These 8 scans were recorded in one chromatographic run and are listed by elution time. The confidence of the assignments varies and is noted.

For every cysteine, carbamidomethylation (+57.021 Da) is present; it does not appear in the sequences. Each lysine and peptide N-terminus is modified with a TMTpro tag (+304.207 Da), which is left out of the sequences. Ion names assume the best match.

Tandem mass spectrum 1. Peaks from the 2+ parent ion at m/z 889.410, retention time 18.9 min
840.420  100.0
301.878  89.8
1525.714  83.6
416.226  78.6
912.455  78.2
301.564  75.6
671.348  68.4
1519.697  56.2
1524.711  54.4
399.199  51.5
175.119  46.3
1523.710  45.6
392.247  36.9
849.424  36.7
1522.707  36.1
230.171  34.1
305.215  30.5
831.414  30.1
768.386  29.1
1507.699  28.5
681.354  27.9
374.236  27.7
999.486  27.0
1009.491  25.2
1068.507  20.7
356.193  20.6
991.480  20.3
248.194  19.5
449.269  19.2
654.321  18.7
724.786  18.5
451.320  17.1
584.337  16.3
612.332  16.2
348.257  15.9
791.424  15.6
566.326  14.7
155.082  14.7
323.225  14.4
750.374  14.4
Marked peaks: {"internal PG": 155.082, "y1": 175.119, "cleaved tag": 305.215, "b1": 392.247, "y4-NH3": 399.199, "y4": 416.226, "b2": 449.269, "a3": 584.337, "b3": 612.332, "y7-NH3": 654.321, "y7": 671.348, "b4-H3PO4": 681.354, "b5-H3PO4": 768.386, "p-H3PO4 2+": 840.420, "y10": 912.455, "y11": 999.486, "b8-H3PO4": 1009.491, "y12-H3PO4": 1068.507}
Proposed peptide: SGYS(+79.97)SPGSPGTPGSR
Est. probability: 0.90
Next best: SGYSS(+79.97)PGSPGTPGSR (0.05)
Too few site-determining ions to place the modification firmly.
Matched intensity: 48%
Bond coverage: 8 of 14

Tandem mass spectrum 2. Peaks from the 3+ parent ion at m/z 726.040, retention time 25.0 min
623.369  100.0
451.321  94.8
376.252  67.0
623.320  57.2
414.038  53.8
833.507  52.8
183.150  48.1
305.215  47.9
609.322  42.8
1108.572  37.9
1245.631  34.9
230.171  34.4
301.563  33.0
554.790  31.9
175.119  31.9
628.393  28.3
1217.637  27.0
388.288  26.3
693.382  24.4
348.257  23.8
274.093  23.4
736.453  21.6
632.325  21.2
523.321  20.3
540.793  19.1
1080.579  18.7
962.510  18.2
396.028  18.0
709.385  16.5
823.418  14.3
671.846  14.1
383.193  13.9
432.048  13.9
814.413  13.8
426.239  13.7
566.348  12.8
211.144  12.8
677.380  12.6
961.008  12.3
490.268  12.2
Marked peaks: {"internal PI-CO": 183.150, "internal PI": 211.144, "cleaved tag": 305.215, "internal PIGD": 383.193, "b5-H3PO4 2+": 426.239, "y1": 451.321, "b6-H3PO4 2+": 490.268, "b7-H3PO4 2+": 554.790, "y2": 566.348, "b8-H3PO4 2+": 623.320, "y3": 623.369, "b9-H3PO4 2+": 671.846, "p-H3PO4 3+": 693.382, "y4": 736.453, "b12-H3PO4 2+": 814.413, "y5": 833.507, "b7-H3PO4": 1108.572, "b8-H3PO4": 1245.631}
Proposed peptide: TRYGS(+79.97)QEHPIGDK
Est. probability: 0.50
Next best: T(+79.97)RYGSQEHPIGDK (0.45)
Too few site-determining ions to place the modification firmly.

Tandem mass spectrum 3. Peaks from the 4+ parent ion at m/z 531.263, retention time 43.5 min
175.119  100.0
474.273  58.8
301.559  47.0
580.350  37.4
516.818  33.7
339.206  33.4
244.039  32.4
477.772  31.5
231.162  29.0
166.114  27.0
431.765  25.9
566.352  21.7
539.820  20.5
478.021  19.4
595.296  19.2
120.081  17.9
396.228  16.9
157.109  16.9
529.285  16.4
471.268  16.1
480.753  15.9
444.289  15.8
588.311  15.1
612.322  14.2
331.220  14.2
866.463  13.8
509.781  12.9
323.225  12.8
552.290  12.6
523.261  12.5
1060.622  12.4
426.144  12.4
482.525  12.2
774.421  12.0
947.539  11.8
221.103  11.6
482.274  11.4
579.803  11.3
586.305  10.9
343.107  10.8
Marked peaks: {"Imm-F": 120.081, "y1-H2O": 157.109, "y2 2+": 166.114, "y1": 175.119, "b1 2+": 231.162, "y2": 331.220, "b3-H3PO4 2+": 339.206, "b4-H3PO4 2+": 396.228, "b6-H3PO4 2+": 474.273, "b6 2+": 523.261, "y4-H3PO4": 529.285, "b7 2+": 579.803, "b8-H3PO4 2+": 580.350, "y7-H3PO4": 866.463, "b6-H3PO4": 947.539, "b7-H3PO4": 1060.622}
Proposed peptide: RFS(+79.97)NVGLVHTS(+79.97)ERR
Est. probability: 0.85
Next best: RFS(+79.97)NVGLVHT(+79.97)SERR (0.10)
Too few site-determining ions to place the modification firmly.
Matched intensity: 49%
Bond coverage: 5 of 13

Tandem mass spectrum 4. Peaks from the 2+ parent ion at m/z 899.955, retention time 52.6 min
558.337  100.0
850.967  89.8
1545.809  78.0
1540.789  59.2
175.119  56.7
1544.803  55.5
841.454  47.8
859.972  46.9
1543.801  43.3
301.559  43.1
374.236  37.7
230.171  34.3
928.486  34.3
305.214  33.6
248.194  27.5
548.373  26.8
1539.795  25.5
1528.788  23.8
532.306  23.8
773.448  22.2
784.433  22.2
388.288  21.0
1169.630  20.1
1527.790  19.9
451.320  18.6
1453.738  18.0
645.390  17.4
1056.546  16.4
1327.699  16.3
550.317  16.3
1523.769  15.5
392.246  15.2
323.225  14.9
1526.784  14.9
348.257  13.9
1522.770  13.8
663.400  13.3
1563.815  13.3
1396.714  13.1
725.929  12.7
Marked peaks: {"y1": 175.119, "cleaved tag": 305.214, "b3-H3PO4": 532.306, "y5": 558.337, "b4-H3PO4": 645.390, "b5-H3PO4": 773.448, "y7": 784.433, "y8": 841.454, "p-H3PO4 2+": 850.967, "y9": 928.486, "y10": 1056.546, "y11": 1169.630, "y13": 1327.699}
Proposed peptide: S(+79.97)GTIQSGPEGNLVR
Est. probability: 0.80
Next best: SGT(+79.97)IQSGPEGNLVR (0.15)
Too few site-determining ions to place the modification firmly.

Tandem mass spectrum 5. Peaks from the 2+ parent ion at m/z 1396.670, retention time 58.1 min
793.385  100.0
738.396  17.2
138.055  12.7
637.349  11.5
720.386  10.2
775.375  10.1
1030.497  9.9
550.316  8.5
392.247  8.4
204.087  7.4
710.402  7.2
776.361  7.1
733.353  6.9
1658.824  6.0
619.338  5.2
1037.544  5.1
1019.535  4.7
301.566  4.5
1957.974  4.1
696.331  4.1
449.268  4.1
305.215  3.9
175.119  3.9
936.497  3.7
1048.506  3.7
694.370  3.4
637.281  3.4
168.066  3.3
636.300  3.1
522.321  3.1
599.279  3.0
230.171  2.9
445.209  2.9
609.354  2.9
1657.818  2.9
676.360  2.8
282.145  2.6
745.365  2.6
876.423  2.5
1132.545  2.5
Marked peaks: {"y1": 175.119, "internal PPS": 282.145, "cleaved tag": 305.215, "b1": 392.247, "internal PPSY": 445.209, "b2": 449.268, "a3": 522.321, "b3": 550.316, "y5": 599.279, "a4": 609.354, "b4-H2O": 619.338, "b4": 637.349, "y6": 696.331, "a5": 710.402, "b5-H2O": 720.386, "b5": 738.396, "y7-H2O": 775.375, "y7-NH3": 776.361, "y7": 793.385, "y8-H3PO4": 876.423, "b7": 936.497, "b8-H2O": 1019.535, "y10-H3PO4": 1030.497, "b8": 1037.544, "y17-H3PO4": 1657.818}
Proposed peptide: SGTSTPTTPGSTAITPGT(+79.97)PPSYSSR
Est. probability: 0.45
Next best: SGTSTPTTPGSTAIT(+79.97)PGTPPSYSSR (0.30); SGTSTPTTPGS(+79.97)TAITPGTPPSYSSR (0.15); SGTSTPTTPGST(+79.97)AITPGTPPSYSSR (0.10)
Too few site-determining ions to place the modification firmly.

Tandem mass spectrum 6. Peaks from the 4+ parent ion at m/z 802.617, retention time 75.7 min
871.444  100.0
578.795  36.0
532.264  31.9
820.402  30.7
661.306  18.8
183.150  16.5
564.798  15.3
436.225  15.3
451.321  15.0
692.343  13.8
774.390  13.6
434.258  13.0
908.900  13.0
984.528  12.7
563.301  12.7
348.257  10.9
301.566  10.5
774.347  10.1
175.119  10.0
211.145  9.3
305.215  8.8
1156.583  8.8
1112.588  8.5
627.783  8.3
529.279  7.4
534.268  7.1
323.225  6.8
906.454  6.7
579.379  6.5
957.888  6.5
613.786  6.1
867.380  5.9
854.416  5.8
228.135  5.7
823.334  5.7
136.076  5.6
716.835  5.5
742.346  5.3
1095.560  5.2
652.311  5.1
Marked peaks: {"Imm-Y": 136.076, "y1": 175.119, "internal LP-CO": 183.150, "internal LP": 211.145, "internal VQ": 228.135, "cleaved tag": 305.215, "b1": 434.258, "y7 2+": 436.225, "y4": 532.264, "internal PLEGH": 534.268, "b2": 563.301, "y5": 661.306, "b3": 692.343, "y6": 774.390, "b4": 820.402, "y7-NH3": 854.416, "y7": 871.444, "y8": 984.528, "y9-NH3": 1095.560, "y9": 1112.588}
Proposed peptide: EEEQS(+79.97)M(+15.99)LAM(+15.99)EDEGTVQLPLEGHYR
Est. probability: 0.65
Next best: EEEQSM(+15.99)LAM(+15.99)EDEGT(+79.97)VQLPLEGHYR (0.25)
Too few site-determining ions to place the modification firmly.

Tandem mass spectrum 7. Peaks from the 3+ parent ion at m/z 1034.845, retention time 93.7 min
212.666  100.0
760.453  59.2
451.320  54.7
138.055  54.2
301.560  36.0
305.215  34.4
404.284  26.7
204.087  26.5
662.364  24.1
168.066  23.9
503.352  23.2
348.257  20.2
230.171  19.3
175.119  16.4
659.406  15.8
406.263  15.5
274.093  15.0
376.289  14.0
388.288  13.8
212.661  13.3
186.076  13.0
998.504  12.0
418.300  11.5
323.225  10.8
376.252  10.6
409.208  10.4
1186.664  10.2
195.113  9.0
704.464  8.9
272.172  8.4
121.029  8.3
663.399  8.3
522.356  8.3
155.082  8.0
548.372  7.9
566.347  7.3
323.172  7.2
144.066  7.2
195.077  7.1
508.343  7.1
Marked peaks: {"cleaved tag": 305.215, "a1": 376.289, "b1": 404.284, "internal PPVD": 409.208, "y1": 451.320, "b2": 503.352, "y2": 566.347, "b4-H3PO4": 659.406, "internal PRPPVD": 662.364, "y3": 663.399, "y4": 760.453, "y8": 1186.664}
Proposed peptide: VVSS(+79.97)PSM(+15.99)S(+79.97)PRPPVDPSELPPDK
Est. probability: 0.55
Next best: VVSS(+79.97)PS(+79.97)M(+15.99)SPRPPVDPSELPPDK (0.15); VVS(+79.97)SPSM(+15.99)S(+79.97)PRPPVDPSELPPDK (0.10); VVSSPS(+79.97)M(+15.99)S(+79.97)PRPPVDPSELPPDK (0.05)
Too few site-determining ions to place the modification firmly.

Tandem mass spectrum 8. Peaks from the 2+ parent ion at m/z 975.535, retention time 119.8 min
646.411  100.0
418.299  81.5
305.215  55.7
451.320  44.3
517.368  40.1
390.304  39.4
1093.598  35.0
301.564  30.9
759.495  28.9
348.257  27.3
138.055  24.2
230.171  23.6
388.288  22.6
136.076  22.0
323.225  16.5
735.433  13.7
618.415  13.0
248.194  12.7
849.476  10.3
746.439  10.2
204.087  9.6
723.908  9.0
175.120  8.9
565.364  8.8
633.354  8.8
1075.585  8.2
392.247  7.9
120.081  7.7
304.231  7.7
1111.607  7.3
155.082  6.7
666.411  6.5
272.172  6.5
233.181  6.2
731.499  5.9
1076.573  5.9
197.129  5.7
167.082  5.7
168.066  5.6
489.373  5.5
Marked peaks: {"Imm-F": 120.081, "cleaved tag": 305.215, "a1": 390.304, "b1": 418.299, "y1": 451.320, "a2": 489.373, "b2": 517.368, "y2": 565.364, "a3": 618.415, "b3": 646.411, "y3": 666.411, "a4": 731.499, "y4-H3PO4": 735.433, "b4": 759.495, "y5-H3PO4": 849.476, "y7-H3PO4": 1093.598}
Proposed peptide: IVEIPFNS(+79.97)TNK
Est. probability: 0.98
Matched intensity: 62%
Bond coverage: 7 of 10

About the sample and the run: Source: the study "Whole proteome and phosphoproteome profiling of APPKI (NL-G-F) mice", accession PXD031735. The sample was obtained from Mus musculus. Brain proteome and phosphoproteome of APP knock-in (NL-G-F) mice were profiled with TMT labelling and compared with wild type controls to understand molecular changes in amyloid pathology. The sample: material: brain. Protease: trypsin. Note that the data were acquired on Q Exactive HF with HCD fragmentation.